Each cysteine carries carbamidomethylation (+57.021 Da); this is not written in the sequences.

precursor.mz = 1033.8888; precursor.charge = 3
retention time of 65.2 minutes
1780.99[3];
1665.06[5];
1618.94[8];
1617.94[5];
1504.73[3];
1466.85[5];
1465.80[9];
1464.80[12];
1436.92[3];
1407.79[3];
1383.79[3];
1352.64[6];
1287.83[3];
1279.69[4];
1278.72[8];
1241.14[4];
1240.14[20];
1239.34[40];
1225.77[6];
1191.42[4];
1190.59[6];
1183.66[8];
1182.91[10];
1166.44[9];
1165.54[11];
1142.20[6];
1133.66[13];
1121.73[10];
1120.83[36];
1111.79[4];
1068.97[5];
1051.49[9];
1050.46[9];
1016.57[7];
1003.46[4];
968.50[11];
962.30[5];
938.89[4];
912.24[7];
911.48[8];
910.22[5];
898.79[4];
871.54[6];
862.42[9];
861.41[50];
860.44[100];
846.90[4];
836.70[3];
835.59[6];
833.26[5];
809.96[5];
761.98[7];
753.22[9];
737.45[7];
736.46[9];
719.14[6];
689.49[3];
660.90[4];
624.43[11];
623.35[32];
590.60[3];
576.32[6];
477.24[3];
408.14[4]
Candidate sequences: no reliable match
Observed mass: 3098.645 Da

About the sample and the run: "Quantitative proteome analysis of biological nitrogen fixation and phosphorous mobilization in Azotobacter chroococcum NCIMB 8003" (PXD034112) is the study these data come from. Protein digestion was performed with trypsin. These are CID spectra acquired on Orbitrap Fusion. The fragment scans are low resolution (about ±0.5 m/z).